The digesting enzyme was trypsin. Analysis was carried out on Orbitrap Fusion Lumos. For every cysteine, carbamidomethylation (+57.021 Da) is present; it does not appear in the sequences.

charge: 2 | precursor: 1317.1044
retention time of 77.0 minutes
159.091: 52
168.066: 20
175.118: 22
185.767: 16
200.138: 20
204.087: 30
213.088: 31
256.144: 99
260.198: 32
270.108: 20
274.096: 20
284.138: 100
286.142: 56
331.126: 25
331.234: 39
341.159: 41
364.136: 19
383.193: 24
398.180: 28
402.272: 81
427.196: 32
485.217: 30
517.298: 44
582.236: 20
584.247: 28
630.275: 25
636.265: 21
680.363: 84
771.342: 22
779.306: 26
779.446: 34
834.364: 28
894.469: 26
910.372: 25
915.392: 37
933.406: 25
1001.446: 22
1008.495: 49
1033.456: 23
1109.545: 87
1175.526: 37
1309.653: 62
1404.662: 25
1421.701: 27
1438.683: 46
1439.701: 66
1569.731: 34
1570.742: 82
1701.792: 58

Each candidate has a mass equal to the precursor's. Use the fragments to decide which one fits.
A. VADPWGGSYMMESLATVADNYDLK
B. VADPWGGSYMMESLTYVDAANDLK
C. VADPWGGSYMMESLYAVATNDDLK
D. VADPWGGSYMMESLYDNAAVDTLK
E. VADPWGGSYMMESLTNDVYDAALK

Candidate E. Ion matches (b and y): 8 for A, 9 for B, 8 for C, 8 for D and 14 for E.

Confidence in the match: very strong
Explained peaks:
- 159.091: immonium W
- 213.088: DP internal
- 256.144: PW-CO internal
- 260.198: y2
- 284.138: PW internal
- 286.142: b3
- 331.126: TND internal
- 331.234: y3
- 341.159: PWG internal
- 383.193: b4
- 398.180: PWGG internal
- 402.272: y4
- 485.217: PWGGS internal
- 517.298: y5
- 680.363: y6
- 894.469: y8
- 915.392: b9-H2O
- 933.406: b9
- 1008.495: y9
- 1109.545: y10
- 1309.653: y12
- 1421.701: y13-NH3
- 1438.683: y13
- 1569.731: y14